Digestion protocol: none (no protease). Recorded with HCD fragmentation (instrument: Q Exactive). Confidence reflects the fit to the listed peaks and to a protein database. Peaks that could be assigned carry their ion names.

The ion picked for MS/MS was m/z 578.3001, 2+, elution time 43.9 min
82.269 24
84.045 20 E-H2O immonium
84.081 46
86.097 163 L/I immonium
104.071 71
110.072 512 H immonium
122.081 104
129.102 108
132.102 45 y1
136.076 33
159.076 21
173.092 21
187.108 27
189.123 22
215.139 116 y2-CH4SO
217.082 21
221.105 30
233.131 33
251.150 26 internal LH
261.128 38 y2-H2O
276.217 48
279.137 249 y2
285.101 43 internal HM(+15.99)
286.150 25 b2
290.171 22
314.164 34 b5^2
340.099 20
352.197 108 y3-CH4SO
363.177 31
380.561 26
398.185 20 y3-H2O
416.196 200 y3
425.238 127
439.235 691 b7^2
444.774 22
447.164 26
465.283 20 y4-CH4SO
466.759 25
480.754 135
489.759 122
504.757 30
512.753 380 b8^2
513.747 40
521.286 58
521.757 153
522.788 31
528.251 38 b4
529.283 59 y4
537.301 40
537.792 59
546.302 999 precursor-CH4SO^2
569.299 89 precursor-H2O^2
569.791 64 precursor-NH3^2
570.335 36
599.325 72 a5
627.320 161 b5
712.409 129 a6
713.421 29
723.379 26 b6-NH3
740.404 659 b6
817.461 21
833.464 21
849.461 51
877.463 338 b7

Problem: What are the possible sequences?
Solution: REQNVLHM(+15.99)L
Confidence: 99%
Alternatives: none in contention